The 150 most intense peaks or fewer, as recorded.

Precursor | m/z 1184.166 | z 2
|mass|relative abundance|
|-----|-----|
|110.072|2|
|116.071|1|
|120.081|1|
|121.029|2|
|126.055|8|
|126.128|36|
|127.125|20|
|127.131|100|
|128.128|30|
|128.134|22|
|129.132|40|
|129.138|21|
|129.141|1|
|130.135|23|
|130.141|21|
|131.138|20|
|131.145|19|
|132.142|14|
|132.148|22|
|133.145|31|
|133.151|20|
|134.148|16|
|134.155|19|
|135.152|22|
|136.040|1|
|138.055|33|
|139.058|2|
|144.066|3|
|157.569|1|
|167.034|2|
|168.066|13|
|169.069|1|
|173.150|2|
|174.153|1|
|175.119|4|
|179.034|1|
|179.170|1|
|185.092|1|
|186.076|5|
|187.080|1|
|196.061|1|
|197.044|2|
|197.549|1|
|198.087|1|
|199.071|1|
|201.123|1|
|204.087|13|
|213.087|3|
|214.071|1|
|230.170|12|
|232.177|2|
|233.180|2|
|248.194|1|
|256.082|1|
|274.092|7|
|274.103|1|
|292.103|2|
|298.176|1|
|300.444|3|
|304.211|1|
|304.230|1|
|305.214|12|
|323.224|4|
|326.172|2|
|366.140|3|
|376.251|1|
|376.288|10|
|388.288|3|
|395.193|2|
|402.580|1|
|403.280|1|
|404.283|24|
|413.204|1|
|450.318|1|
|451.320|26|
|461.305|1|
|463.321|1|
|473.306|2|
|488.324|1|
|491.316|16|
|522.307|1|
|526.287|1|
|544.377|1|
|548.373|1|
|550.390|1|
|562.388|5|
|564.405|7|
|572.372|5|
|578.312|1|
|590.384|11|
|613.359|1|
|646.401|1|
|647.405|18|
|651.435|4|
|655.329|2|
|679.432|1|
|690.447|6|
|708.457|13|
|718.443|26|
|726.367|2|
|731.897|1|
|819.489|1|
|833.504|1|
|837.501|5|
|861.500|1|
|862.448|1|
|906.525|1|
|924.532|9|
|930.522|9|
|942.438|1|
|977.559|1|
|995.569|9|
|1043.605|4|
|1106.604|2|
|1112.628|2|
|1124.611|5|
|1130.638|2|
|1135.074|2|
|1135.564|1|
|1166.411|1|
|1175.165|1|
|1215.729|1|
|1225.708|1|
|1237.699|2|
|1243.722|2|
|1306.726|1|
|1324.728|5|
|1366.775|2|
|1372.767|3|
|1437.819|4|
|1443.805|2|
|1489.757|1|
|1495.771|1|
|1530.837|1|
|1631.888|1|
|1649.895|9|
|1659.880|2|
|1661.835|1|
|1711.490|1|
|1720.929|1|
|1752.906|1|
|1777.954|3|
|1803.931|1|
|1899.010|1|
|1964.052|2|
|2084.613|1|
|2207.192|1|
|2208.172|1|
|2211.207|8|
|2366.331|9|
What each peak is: y1 +K[TMTpro] (451.320) | y2 +I (564.405) | y3 +S (651.435) | y4 +G (708.457) | y5 +E (837.501) | y6 +S (924.532) | y7 +A (995.569) | y8 +E (1124.611) | y9 +L (1237.699) | y10 +S (1324.728) | y11 +L (1437.819) | y13 +PD (1649.895) | y14 +A (1720.929) | y15 +G (1777.954) | y17 +SV (1964.052) | b1 +[TMTpro]-V (404.283) | b2 +S (491.316) | b3 +V (590.384) | b4 +G (647.405) | b5 +A (718.443) | b7 +PD (930.522) | b8 +L (1043.605) | b9 +S (1130.638) | b10 +L (1243.722) | b11 +E (1372.767) | b12 +A (1443.805) | b13 +S (1530.837) | b14 +E (1659.880) | b16 +GS (1803.931) | y4-H2O (690.447) | y5-H2O (819.489) | y6-H2O (906.525) | y7-H2O (977.559) | y8-H2O (1106.604) | y10-H2O (1306.726) | y13-H2O (1631.888) | b2-H2O (473.306) | b3-H2O (572.372) | b9-H2O (1112.628) | b10-H2O (1225.708) | b17-H2O (1899.010) | a1 (376.288) | a2 (463.321) | a3 (562.388) | a10 (1215.729) | prec-H2O 2+ (1175.165) | internal PD-CO (185.092) | internal LS (201.123) | internal PD (213.087) | internal SEG (274.103) | internal PDL (326.172) | internal PDLS (413.204) | internal PDLSL (526.287) | internal PDLSLE (655.329) | intact tag (305.214) | reporter ion (126.128) | reporter ion (127.125) | reporter ion (127.131) | reporter ion (128.128) | reporter ion (128.134) | reporter ion (129.132) | reporter ion (129.138) | reporter ion (129.141) | reporter ion (130.135) | reporter ion (130.141) | reporter ion (131.138) | reporter ion (131.145) | reporter ion (132.142) | reporter ion (132.148) | reporter ion (133.145) | reporter ion (133.151) | reporter ion (134.148) | reporter ion (134.155) | reporter ion (135.152)
Best candidate: [TMTpro]-VSVGAPDLSLEASEGSIK[TMTpro]
P(correct): 99%
Lower-ranked matches: nothing close
Calculated mass: 2366.3190 Da | Share of listed intensity explained: 80% | Bond coverage: 16 of 17 | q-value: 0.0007 | Protein: Neuroblast differentiation-associated protein AHNAK (AHNAK, Q09666) | Taxon: Homo sapiens | Observed mass: 2366.317 Da | Order taken from the database: P6-D7

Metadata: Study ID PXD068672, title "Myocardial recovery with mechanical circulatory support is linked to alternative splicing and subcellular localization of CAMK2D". Sample: Homo sapiens. SP3 digestion with Lys-C/trypsin, serial TiO2 then Fe-NTA phosphopeptide enrichment, TMTpro labelling, high-pH reversed-phase fractionation into 12 fractions, nanoLC C18 on Q Exactive HF-X, MS2 by HCD. Experimental condition: material: left ventricular myocardium. Enzymatic digestion was performed using trypsin. Note that the instrument was Q Exactive HF-X. Where isotope peaks gave a fragment's charge, it was converted to its singly charged m/z.